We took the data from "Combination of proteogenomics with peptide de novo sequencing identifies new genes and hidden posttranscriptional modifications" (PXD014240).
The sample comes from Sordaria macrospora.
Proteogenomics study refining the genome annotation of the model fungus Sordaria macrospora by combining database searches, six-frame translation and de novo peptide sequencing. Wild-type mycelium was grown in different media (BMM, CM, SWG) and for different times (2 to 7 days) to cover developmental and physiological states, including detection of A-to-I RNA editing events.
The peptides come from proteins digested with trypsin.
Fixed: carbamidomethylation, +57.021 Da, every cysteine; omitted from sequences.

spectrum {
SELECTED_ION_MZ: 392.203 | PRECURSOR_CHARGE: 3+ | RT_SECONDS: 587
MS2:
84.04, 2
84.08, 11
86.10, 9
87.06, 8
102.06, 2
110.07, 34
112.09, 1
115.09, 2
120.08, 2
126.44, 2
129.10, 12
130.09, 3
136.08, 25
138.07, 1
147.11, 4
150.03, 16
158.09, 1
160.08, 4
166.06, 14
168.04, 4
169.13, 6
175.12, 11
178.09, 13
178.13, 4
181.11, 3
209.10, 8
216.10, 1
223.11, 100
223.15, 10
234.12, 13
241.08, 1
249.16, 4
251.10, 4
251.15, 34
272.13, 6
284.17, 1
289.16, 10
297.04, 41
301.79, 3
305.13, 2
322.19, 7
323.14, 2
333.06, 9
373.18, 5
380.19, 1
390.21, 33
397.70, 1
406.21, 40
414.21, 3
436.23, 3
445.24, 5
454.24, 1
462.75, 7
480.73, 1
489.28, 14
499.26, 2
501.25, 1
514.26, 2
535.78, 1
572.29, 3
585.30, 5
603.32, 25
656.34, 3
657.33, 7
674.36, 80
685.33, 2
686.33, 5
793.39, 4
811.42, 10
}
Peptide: SYLHANVTNR (secure, 99%)
Modifications: none; Explained intensity: 72%; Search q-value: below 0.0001; Protein: EKC/KEOPS complex subunit BUD32 (SMACR_09559, A0A8S8ZPU9); Protein positions: 512-521; Organism: Sordaria macrospora; Residues the ladder does not order: S1-Y2
Fragment ions:
imm. L/I 86.10
imm. N 87.06
imm. H 110.07
imm. R-NH3 112.09
imm. Y 136.08
y1-NH3 158.09
y1 175.12
int. HA-CO 181.11
int. HA 209.10
int. TN 216.10
a2 223.11
int. LH-CO 223.15
b2 251.10
int. LH 251.15
y2-NH3 272.13
y2 289.16
int. LHA 322.19
y3-NH3 373.18
y3 390.21
y7-NH3++ 397.70
y7++ 406.21
int. YLH 414.21
int. LHAN 436.23
y8-NH3++ 454.24
y8++ 462.75
y4 489.28
b4 501.25
y9-NH3++ 535.78
b5 572.29
y5 603.32
y6-H2O 656.34
y6-NH3 657.33
y6 674.36
b6 686.33
y7 811.42